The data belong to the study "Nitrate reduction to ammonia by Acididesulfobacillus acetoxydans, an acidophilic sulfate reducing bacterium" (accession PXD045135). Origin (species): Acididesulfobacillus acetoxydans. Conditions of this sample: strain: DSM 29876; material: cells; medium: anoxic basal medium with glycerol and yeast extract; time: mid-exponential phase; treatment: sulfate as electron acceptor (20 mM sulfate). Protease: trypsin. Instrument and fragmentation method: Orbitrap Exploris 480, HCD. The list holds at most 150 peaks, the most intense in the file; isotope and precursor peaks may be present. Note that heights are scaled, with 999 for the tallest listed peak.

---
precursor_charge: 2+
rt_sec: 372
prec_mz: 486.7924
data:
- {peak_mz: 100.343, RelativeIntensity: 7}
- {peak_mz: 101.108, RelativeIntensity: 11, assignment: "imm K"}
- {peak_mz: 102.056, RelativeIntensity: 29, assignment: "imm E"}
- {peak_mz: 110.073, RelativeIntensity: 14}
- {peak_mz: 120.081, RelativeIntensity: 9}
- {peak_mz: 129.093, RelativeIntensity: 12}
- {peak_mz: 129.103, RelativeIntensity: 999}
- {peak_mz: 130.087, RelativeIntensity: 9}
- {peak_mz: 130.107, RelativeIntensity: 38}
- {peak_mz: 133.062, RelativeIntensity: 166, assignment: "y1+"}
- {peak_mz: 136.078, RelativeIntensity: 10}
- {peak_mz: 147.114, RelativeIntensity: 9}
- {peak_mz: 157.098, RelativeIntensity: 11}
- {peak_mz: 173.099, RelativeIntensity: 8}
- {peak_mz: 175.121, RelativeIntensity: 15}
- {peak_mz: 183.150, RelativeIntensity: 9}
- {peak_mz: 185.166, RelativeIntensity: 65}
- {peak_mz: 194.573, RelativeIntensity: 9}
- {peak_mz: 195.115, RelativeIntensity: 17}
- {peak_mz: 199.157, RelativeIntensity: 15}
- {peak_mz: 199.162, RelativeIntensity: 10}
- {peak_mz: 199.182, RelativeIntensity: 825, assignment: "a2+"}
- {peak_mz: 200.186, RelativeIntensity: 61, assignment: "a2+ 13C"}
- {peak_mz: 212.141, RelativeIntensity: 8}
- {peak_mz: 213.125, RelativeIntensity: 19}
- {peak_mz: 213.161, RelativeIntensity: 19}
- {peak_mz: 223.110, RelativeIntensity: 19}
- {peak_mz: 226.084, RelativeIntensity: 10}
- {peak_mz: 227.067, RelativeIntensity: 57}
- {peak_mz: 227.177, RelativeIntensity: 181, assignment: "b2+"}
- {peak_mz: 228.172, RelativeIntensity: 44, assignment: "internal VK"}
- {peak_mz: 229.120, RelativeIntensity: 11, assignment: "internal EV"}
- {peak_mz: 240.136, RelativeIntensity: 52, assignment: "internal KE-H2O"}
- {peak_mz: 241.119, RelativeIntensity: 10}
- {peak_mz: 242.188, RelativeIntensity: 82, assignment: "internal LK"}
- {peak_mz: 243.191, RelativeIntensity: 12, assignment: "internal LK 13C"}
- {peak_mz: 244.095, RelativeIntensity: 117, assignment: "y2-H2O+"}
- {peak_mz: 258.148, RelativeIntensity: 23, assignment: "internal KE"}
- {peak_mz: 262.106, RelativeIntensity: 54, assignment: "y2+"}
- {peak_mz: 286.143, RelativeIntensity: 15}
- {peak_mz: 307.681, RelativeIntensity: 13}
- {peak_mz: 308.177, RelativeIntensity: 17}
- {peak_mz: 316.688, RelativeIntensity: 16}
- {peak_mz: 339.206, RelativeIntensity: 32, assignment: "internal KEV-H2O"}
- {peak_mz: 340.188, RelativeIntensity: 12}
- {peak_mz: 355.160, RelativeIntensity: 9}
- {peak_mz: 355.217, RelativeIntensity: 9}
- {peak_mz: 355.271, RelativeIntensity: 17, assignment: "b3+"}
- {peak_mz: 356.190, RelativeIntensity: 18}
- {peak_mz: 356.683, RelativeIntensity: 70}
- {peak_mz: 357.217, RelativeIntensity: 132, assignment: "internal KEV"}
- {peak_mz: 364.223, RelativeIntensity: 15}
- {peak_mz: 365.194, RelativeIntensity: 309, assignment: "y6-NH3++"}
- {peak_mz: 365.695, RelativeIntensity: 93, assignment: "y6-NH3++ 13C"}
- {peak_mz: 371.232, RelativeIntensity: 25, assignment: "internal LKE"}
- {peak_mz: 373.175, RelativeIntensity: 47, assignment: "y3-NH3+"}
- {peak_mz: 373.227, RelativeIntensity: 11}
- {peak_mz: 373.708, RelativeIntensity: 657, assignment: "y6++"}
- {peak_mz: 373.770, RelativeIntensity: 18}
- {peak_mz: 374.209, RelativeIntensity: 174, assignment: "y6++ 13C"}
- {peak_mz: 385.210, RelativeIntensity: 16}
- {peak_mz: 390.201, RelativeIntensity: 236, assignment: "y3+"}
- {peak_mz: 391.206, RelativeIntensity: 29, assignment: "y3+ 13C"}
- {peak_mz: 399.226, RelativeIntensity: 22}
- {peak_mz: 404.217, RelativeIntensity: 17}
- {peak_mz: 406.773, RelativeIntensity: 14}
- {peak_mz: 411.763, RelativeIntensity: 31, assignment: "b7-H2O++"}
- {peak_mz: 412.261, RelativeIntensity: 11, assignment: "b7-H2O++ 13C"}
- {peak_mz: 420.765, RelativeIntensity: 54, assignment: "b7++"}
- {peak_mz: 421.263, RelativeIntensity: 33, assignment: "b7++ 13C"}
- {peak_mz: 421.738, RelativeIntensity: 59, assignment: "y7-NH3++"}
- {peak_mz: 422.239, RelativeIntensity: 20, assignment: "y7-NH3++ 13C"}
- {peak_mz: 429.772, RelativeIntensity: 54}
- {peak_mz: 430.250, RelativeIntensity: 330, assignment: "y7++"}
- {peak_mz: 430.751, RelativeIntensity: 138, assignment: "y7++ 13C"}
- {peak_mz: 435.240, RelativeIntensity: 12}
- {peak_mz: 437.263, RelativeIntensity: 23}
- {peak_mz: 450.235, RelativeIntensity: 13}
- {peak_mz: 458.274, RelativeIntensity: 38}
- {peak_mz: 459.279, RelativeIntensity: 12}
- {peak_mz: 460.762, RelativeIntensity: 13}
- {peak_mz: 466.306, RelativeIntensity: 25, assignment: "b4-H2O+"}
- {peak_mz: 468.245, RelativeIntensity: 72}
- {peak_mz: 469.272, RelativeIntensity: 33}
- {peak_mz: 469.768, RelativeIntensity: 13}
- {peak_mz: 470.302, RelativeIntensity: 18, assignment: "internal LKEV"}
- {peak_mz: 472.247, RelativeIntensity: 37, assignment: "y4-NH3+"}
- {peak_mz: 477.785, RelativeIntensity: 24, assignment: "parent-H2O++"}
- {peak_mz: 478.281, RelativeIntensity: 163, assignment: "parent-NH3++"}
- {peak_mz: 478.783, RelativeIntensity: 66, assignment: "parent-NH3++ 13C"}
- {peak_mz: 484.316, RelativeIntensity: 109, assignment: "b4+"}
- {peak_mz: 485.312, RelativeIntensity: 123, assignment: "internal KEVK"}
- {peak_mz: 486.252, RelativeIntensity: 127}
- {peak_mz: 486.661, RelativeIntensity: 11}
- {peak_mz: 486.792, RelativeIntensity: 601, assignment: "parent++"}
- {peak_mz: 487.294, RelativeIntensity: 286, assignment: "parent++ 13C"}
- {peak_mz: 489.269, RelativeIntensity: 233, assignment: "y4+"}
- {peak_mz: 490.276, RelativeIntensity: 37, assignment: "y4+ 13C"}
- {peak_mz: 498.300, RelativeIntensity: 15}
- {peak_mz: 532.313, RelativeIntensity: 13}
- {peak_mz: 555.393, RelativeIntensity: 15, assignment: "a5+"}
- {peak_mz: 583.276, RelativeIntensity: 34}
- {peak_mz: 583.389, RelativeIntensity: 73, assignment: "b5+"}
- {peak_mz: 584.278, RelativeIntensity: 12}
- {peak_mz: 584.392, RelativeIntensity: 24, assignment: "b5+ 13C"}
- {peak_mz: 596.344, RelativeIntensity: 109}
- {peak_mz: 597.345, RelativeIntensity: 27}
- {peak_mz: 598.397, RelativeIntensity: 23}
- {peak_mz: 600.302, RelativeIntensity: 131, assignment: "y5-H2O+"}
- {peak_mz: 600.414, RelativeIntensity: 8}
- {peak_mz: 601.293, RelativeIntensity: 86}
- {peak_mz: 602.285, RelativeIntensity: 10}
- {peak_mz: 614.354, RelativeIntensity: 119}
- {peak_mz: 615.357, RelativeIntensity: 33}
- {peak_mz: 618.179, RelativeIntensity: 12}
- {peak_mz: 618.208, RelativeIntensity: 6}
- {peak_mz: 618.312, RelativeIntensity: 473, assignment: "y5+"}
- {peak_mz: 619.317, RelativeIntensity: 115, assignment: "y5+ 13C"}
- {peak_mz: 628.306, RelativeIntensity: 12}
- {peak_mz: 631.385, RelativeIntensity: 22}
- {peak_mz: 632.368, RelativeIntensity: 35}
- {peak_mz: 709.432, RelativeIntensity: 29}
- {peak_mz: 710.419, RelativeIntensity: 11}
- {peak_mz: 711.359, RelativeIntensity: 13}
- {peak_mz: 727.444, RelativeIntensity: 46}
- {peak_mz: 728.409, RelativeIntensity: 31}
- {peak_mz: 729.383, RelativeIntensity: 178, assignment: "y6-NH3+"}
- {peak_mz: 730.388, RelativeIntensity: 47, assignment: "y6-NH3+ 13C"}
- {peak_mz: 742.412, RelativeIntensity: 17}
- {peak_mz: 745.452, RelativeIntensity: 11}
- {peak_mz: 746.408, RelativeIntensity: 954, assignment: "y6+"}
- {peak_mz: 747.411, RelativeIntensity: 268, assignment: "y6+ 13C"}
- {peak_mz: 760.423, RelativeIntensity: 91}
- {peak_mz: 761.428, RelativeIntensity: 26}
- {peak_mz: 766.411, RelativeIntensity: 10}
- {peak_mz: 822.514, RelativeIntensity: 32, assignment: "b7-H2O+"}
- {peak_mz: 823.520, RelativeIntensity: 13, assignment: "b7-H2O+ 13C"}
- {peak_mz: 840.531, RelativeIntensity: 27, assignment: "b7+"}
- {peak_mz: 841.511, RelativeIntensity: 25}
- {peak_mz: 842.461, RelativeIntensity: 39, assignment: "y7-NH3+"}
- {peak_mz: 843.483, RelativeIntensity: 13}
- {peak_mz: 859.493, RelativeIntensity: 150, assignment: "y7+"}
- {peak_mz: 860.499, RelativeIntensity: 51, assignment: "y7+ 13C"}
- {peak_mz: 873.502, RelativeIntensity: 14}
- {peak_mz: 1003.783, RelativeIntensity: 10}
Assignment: LLKEVKEN (confidence 99%)
Modifications: none
Formula: C43H77N11O14
Explained intensity: 73%
Bond coverage: 7 of 7
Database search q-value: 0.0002
Protein: 4-hydroxy-tetrahydrodipicolinate synthase (dapA, A0A8S0X6H2)
Precursor neutral mass: 971.570 Da
Residues whose order the peaks leave open: none